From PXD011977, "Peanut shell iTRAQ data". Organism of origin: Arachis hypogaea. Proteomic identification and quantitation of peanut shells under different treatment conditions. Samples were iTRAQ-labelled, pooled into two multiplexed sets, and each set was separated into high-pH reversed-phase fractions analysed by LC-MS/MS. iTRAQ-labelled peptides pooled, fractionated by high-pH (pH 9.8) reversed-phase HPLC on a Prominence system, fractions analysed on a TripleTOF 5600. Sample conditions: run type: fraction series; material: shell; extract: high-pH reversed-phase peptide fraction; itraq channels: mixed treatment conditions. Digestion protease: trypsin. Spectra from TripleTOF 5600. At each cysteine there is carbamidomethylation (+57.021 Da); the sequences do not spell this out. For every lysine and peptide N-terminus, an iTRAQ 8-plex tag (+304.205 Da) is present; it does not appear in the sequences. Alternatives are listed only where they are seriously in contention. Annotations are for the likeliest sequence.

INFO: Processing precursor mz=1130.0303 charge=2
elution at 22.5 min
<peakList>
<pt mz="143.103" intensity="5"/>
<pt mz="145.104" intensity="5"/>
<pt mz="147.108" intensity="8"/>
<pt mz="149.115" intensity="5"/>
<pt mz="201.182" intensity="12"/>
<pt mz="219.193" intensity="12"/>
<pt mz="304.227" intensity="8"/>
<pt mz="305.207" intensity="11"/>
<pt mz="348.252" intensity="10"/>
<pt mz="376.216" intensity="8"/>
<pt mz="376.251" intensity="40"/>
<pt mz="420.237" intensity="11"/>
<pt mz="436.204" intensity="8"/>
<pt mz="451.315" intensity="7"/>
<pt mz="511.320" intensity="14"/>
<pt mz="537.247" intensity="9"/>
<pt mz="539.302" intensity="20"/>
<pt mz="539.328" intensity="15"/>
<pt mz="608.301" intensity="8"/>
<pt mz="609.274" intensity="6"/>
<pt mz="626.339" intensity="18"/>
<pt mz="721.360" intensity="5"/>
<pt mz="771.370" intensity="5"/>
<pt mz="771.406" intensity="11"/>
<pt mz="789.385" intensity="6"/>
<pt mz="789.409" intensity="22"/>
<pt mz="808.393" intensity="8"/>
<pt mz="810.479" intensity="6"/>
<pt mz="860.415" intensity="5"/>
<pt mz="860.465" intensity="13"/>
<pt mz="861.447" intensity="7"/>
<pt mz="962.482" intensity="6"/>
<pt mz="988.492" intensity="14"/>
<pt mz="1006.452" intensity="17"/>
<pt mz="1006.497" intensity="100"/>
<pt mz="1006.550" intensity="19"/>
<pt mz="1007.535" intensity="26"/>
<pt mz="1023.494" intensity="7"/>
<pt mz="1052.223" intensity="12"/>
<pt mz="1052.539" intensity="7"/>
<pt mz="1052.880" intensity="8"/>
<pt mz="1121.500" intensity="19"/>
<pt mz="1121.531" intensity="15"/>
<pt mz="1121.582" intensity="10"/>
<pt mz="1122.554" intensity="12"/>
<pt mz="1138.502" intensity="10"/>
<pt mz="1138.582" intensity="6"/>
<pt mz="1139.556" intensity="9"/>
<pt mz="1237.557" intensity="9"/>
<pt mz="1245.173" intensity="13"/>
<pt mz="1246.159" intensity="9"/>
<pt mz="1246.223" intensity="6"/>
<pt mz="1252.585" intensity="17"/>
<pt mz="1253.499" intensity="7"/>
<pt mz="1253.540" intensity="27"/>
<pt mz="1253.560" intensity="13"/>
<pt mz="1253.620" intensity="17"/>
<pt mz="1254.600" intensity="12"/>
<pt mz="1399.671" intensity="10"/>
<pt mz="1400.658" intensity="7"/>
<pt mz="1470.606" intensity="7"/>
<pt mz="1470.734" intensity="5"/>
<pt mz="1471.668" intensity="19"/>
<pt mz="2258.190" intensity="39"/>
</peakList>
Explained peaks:
- a1, 348.252
- b1, 376.251
- y3, 436.204
- a2, 511.320
- y4, 537.247
- b3, 626.339
- y6, 721.360
- b4-18, 771.406
- b4, 789.409
- y7, 808.393
- y9-18, 988.492
- y9, 1006.497
- b6, 1023.494
- y10, 1121.531
- b8, 1253.560
Proposed peptide: AYSYAYDDPTSIATCTR (almost certain, 99%)
Molecular formula: C91[13C]7H147N24[15N]O34S; Precursor mass error: -0.3 ppm; Observed mass: 2258.046 Da